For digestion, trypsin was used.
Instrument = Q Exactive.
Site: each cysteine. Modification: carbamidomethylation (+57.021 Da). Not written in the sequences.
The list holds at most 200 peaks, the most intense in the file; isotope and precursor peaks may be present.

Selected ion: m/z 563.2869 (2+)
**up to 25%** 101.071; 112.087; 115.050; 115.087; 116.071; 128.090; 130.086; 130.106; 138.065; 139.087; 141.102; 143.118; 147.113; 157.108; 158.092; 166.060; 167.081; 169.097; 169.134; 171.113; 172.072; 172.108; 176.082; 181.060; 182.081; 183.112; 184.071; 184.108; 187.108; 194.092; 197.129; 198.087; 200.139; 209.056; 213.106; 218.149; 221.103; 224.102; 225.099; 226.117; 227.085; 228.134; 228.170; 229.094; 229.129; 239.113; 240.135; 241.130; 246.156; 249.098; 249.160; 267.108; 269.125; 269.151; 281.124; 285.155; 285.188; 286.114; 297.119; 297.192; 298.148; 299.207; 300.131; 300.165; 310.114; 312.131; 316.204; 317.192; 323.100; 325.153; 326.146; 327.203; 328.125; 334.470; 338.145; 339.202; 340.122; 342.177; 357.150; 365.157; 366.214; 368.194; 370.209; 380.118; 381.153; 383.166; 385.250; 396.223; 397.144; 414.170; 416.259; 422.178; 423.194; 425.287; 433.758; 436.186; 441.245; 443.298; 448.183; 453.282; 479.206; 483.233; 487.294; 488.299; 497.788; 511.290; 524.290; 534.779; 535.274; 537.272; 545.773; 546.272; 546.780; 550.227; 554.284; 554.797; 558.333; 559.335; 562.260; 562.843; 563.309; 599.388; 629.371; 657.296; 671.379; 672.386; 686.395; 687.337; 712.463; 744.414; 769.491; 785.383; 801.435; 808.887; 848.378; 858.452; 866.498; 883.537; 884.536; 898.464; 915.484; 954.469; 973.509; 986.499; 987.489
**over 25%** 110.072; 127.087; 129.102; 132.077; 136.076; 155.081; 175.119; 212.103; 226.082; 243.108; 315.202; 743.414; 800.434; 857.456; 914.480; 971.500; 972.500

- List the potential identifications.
  GPGGGGGGAAAVAAR (0.90)

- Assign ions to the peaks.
  112.087	imm R-17
115.050	internal GG
127.087	a2
128.090	a2 iso1
143.118	internal AV-28
155.081	b2
157.108	y1-18
158.092	y1-17
171.113	internal AV
172.072	internal GGG
175.119	y1
184.108	a3
194.092	b3-18
212.103	b3
213.106	b3 iso1
229.094	internal GGGG
229.129	y2-17
241.130	a4
243.108	internal GGGA
246.156	y2
269.125	b4
298.148	a5
300.165	y3-17
317.192	y3
326.146	b5
365.157	b6-18
383.166	b6
416.259	y4
422.178	b7-18
487.294	y5
488.299	y5 iso1
534.779	y14^2
554.284	parent-18^2
558.333	y6
559.335	y6 iso1
629.371	y7
686.395	y8
743.414	y9
744.414	y9 iso1
800.434	y10
801.435	y10 iso1
857.456	y11
858.452	y11 iso1
914.480	y12
915.484	y12 iso1
954.469	y13-17
971.500	y13
972.500	y13 iso1
973.509	y13 iso2